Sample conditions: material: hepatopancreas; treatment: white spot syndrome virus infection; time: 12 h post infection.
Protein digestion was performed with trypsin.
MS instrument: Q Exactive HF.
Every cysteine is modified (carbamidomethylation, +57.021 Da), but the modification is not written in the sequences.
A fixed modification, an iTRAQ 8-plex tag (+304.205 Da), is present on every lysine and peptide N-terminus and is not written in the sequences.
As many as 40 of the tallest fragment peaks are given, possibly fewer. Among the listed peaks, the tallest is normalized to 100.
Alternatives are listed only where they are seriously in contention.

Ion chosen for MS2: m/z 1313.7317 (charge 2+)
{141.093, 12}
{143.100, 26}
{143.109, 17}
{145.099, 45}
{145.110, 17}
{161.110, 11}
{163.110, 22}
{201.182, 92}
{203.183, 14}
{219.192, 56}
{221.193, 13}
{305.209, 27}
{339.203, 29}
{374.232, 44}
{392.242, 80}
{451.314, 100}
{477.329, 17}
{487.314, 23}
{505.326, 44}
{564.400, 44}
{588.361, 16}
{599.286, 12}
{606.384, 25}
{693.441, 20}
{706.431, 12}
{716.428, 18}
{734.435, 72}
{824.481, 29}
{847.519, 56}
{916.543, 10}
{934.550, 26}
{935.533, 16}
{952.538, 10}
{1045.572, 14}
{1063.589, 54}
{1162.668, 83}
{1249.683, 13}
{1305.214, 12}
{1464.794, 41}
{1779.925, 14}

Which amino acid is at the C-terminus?
That is lysine (K).

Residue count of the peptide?
The peptide is 18 residues long.

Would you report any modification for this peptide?
No.

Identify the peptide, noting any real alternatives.
SITQLSEVSTNPLQMELK
Est. probability: 99%

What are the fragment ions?
305.209 = tag ion | 339.203 = internal PLQ | 392.242 = b1 | 451.314 = y1 | 477.329 = a2 | 487.314 = b2-H2O | 505.326 = b2 | 564.400 = y2 | 588.361 = b3-H2O | 599.286 = internal PLQME | 606.384 = b3 | 693.441 = y3 | 716.428 = b4-H2O | 734.435 = b4 | 824.481 = y4 | 847.519 = b5 | 916.543 = b6-H2O | 934.550 = b6 | 935.533 = y5-NH3 | 952.538 = y5 | 1045.572 = b7-H2O | 1063.589 = b7 | 1162.668 = b8 | 1249.683 = b9 | 1305.214 = prec-NH3^2+ | 1464.794 = b11 | 1779.925 = y13

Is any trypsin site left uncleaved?
No missed cleavages.